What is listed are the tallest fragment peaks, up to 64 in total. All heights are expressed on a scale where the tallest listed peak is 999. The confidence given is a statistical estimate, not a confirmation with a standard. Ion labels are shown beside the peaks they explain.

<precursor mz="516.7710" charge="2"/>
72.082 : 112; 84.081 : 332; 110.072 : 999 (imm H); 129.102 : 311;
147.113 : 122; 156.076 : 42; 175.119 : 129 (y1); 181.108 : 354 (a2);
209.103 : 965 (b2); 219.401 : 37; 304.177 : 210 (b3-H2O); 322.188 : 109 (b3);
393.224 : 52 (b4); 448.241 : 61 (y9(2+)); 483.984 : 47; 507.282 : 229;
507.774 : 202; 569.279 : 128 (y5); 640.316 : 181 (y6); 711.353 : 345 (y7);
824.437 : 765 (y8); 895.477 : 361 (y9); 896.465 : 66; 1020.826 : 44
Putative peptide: HALAAHGAER
Confidence in the match: 99%
Lower-ranked matches: none close
Modifications: none
Calculated monoisotopic mass: 1031.5261 Da
Explained intensity: 75%
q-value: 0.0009
Protein: Histone deacetylase family protein (EHO51_02700, A0A3G8M9K0)
Measured neutral mass: 1031.527 Da
Order not shown by the fragments: H6-E9

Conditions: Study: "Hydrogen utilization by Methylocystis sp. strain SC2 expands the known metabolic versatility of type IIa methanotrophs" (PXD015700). Organism(s): Methylocystis hydrogenophila. The protease here was trypsin. Mass spectrometer: Q Exactive.